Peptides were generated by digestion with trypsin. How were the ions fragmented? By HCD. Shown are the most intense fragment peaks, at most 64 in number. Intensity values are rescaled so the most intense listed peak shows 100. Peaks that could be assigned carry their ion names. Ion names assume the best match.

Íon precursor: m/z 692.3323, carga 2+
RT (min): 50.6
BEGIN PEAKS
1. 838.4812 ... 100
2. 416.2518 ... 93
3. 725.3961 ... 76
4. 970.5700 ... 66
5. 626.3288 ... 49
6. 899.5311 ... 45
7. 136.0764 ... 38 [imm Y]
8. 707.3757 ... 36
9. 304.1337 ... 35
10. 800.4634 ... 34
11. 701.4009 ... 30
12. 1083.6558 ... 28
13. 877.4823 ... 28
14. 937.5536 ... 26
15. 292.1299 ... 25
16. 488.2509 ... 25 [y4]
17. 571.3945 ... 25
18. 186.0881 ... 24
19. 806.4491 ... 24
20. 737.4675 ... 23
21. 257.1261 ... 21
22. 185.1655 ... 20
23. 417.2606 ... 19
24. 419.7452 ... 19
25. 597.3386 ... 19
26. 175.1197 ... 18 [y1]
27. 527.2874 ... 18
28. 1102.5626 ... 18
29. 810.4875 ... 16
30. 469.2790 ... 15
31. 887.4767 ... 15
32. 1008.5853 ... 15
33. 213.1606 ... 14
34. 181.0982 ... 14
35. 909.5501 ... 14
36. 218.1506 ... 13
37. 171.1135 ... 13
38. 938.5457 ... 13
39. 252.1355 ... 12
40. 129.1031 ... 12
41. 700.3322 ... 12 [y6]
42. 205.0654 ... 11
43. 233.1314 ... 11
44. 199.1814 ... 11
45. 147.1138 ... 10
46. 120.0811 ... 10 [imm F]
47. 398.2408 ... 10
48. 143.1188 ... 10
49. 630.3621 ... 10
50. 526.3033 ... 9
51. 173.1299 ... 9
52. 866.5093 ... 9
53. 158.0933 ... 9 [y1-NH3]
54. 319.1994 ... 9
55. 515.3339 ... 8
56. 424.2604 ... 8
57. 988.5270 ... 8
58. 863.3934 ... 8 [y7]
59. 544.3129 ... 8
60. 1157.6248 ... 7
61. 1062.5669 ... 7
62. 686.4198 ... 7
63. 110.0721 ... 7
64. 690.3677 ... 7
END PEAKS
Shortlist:
1. FPYIYPDPESR [90%]
Modifications: none | Formula: C66H90N14O19 | Theoretical neutral mass: 1382.6507 Da | Share of listed intensity explained: 9% | Bonds covered: 4 of 10 | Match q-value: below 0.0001 | Observed mass: 1382.650 Da | Order not fixed by the main ion series: F1-I4, P6-D7, P8-S10